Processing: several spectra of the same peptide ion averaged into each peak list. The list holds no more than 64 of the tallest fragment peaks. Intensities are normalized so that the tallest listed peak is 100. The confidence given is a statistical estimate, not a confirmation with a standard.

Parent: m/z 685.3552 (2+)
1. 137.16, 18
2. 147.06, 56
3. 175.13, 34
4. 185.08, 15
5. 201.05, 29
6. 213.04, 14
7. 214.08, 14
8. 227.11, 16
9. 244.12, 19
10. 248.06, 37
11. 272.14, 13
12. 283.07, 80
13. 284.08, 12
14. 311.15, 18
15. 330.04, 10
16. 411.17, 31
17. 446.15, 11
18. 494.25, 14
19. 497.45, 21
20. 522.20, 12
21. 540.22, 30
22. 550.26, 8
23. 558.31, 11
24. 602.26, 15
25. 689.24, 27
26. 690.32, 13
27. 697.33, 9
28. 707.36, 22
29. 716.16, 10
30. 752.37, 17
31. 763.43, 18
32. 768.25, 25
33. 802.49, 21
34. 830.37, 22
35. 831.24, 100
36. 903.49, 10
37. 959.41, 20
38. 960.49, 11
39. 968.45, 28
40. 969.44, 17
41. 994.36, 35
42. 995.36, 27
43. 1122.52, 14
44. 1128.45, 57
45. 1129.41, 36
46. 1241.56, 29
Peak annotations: y1 +K at 147.06; y2 +T at 248.06; y3 +Y at 411.17; y4 +E at 540.22; y6 +LD at 768.25; y8 +SL at 968.45; y9 +C(cam) at 1128.45; y10 +L at 1241.56; b5 at 602.26; b7 +LD at 830.37; b8 +E at 959.41; b9 +Y at 1122.52; y4-H2O at 522.20; b6-H2O at 697.33; a2 at 214.08; b8 isotope at 960.49; y8 isotope at 969.44; y9 isotope at 1129.41
Suggested sequence: KLC(cam)SLLDEYTK
Estimated confidence: confident, 99%
Mods: carbamidomethylation on C3 | Calculated monoisotopic mass: 1368.6959 Da | Matched intensity: 42% | Bonds covered: 8 of 10 | Protein: Large ribosomal subunit protein uL10 (RP-P0, O24573) | Protein positions: 17-27 | Protein's organism: Zea mays | Residues whose order the peaks leave open: S4-L5, L6-D7

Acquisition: Taxonomy: Zea mays. Note that fragmentation was by HCD. Low-resolution MS/MS; allow 0.5 m/z on fragment masses.